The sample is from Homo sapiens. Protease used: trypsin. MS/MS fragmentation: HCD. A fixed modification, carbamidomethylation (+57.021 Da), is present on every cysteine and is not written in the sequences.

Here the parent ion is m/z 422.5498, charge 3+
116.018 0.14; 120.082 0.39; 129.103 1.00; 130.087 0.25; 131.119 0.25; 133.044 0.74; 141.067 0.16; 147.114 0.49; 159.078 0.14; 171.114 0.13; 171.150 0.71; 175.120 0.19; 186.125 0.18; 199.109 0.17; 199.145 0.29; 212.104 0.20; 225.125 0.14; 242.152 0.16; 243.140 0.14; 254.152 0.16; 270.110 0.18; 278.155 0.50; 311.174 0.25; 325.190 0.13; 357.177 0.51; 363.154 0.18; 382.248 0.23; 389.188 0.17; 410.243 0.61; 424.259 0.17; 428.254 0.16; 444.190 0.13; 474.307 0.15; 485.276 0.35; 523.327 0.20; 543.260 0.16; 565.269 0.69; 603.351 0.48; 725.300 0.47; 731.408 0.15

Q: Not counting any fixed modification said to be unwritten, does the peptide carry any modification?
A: Nope.

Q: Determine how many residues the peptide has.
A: The peptide has 12 residues.

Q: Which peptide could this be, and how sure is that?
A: VVATGLCGTEMK
Probability correct: 0.99

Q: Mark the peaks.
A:
147.114 y1
278.155 y2
565.269 y5
725.300 y6
363.154 y6++
199.145 b2
428.254 b5
129.103 y1-H2O
130.087 y1-NH3
389.188 y3-H2O
410.243 b5-H2O
523.327 b6-H2O
171.150 a2
133.044 imm C(cam)

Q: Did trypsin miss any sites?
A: Missed sites: 0.

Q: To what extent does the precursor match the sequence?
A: The calculated m/z equals 422.5458; accordingly, the error equals +9.5 ppm.

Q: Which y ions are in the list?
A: y1, y2, y5 and y6.

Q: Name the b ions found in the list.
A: b2 and b5.